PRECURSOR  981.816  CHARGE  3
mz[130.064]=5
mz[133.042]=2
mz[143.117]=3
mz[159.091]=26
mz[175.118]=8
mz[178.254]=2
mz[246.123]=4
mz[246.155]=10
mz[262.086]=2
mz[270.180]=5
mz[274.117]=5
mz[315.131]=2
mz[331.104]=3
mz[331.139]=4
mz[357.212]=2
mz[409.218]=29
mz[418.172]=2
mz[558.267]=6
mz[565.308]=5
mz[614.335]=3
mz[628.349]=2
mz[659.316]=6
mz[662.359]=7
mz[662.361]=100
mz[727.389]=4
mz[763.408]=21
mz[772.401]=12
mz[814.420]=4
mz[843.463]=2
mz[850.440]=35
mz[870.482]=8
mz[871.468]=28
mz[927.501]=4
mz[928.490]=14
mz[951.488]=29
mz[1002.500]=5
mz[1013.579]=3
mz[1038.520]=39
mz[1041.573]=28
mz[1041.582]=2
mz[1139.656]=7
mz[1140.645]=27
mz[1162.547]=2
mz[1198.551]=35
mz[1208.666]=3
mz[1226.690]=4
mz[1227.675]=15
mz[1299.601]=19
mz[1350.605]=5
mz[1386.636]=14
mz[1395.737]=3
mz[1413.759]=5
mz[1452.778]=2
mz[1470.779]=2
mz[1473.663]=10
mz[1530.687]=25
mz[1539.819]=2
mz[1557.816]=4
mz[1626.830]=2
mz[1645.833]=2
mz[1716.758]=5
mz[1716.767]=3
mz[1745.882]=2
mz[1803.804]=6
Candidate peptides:
- KN(+0.98)GAWTLVGIVSWGSSTC(+57.02)STSTPGVYAR [high, 95%]
Modified residues: deamidation on N2 and carbamidomethylation on C18; Elemental formula: C129H199N35O42S; Monoisotopic mass: 2942.4233 Da; Matched intensity: 88%; Cleavages seen: 22 of 27; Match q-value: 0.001; Precursor neutral mass: 2942.426 Da
Peak annotations: [(133.04, "imm. C(cam)"), (159.09, "imm. W"), (175.12, "y1"), (246.12, "internal SW-28"), (246.16, "y2"), (262.09, "internal TC(+57.02)"), (270.18, "internal LVG"), (274.12, "internal SW"), (331.14, "internal SWG"), (357.21, "internal GIVS"), (409.22, "y3"), (418.17, "internal SWGS"), (558.27, "b5"), (565.31, "y5"), (614.34, "b12^2"), (659.32, "b6"), (662.36, "y6"), (763.41, "y7"), (772.40, "b7"), (814.42, "b16-17^2"), (850.44, "y8"), (871.47, "b8"), (928.49, "b9"), (951.49, "y9"), (1013.58, "a10"), (1038.52, "y10"), (1041.57, "b10"), (1140.65, "b11"), (1198.55, "y11"), (1227.68, "b12"), (1299.60, "y12"), (1386.64, "y13"), (1395.74, "b13-18"), (1413.76, "b13"), (1452.78, "b14-18"), (1470.78, "b14"), (1473.66, "y14"), (1530.69, "y15"), (1557.82, "b15"), (1626.83, "b16-18"), (1716.77, "y16"), (1745.88, "b17"), (1803.80, "y17")]

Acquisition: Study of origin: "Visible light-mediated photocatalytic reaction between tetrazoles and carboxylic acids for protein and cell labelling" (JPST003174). Peptides were generated by digestion with trypsin. Fragmentation was done with HCD.